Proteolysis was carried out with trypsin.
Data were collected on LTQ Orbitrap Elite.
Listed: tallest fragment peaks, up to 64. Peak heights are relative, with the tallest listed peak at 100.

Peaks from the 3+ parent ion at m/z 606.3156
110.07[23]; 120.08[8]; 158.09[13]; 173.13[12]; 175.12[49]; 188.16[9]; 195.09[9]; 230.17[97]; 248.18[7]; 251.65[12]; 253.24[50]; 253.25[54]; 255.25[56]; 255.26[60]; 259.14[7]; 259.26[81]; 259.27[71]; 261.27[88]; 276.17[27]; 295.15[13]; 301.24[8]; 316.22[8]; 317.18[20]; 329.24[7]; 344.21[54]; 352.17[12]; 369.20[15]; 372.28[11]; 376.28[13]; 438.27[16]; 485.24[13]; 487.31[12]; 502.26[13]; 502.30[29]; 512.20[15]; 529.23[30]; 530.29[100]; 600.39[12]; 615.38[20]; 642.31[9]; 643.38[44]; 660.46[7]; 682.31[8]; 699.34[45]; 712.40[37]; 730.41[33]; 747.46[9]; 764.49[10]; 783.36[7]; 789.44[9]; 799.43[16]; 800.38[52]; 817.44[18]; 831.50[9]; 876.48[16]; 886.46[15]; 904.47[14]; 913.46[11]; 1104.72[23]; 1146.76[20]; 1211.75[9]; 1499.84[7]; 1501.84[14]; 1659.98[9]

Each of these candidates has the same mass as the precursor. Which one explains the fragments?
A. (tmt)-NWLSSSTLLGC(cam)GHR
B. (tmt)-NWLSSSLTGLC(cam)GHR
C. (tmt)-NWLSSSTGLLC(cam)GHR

B, (tmt)-NWLSSSLTGLC(cam)GHR.

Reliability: almost certain
Fragment matches: 110.07 = immonium H, 158.09 = y1-NH3, 175.12 = y1, 195.09 = internal-GH, 230.17 = tag ion, 295.15 = y2-NH3, 316.22 = a1, 344.21 = b1, 352.17 = y3-NH3, 369.20 = y3, 502.30 = a2, 512.20 = y4-NH3, 529.23 = y4, 530.29 = b2, 615.38 = a3, 642.31 = y5, 643.38 = b3, 682.31 = y6-NH3, 699.34 = y6, 712.40 = b4-H2O, 730.41 = b4, 783.36 = y7-NH3, 789.44 = a5, 799.43 = b5-H2O, 800.38 = y7, 817.44 = b5, 876.48 = a6, 886.46 = b6-H2O, 904.47 = b6, 913.46 = y8
Probable co-eluting peptide: (tmt)-GISLFK(tmt)PIPETR/3 at m/z 606.04, with 276.17 = y2, 487.31 = b3, 502.26 = y4, 600.39 = b4, 747.46 = b5, 1104.72 = b6